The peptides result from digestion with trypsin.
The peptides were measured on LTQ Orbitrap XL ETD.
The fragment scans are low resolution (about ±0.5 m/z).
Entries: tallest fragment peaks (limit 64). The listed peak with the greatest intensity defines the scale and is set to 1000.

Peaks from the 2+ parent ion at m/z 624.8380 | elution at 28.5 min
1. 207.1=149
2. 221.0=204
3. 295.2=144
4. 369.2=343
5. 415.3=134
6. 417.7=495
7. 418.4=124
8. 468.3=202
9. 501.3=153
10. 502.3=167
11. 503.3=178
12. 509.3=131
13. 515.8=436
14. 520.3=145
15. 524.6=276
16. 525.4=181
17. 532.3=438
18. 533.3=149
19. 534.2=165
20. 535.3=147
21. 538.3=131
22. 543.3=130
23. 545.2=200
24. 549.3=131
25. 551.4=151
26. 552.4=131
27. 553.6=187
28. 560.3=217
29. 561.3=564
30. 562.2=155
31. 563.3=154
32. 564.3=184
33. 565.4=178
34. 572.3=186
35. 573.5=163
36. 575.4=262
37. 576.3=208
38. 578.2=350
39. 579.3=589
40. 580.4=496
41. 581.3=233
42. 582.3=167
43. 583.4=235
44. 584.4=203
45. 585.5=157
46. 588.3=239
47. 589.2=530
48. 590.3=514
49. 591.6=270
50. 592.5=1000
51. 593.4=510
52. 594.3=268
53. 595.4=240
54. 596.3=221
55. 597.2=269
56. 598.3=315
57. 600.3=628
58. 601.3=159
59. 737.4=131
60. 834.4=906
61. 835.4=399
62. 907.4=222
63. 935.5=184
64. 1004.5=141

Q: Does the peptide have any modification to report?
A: Nope.

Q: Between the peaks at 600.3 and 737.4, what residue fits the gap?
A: Taking the difference yields 137.1, in agreement with histidine (H), residue mass 137.1.

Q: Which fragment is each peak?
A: 503.3 [y5], 600.3 [y6], 737.4 [y7], 369.2 [y7++], 834.4 [y8], 417.7 [y8++], 935.5 [y9], 468.3 [y9++], 415.3 [b4], 601.3 [y6 13C], 835.4 [y8 13C]

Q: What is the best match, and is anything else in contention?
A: TVITPHPGEAAR, 0.99

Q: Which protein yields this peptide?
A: Multifunctional fusion protein (TCDM_06752, V5BG46), residues 405 to 416.

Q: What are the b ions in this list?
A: b4.

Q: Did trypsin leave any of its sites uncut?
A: No, none.